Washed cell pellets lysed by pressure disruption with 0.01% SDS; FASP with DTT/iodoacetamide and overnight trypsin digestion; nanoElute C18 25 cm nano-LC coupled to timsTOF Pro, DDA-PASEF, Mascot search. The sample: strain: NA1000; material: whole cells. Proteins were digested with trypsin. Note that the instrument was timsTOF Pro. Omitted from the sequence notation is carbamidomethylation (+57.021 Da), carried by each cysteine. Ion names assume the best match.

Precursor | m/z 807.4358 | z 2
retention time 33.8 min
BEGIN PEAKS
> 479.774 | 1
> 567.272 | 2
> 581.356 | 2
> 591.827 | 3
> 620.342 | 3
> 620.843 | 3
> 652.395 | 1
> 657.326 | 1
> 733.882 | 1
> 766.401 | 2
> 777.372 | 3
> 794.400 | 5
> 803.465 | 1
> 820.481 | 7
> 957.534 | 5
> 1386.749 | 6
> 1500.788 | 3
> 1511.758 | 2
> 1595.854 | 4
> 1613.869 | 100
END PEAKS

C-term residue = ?
Arginine [R].

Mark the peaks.
581.356 [y5], 591.827 [y11++], 620.342 [y12++], 620.843 [y12++ isotope], 652.395 [y6], 766.401 [a7], 777.372 [b7-NH3], 794.400 [b7], 803.465 [y8-NH3], 820.481 [y8], 957.534 [y9], 1386.749 [y13], 1500.788 [y14], 1613.869 [p]

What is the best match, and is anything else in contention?
INFGPQHPAAHGVLR
ID confidence: very high

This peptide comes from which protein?
NADH-quinone oxidoreductase subunit D (nuoD, Q9A6X4), residues 15 to 29.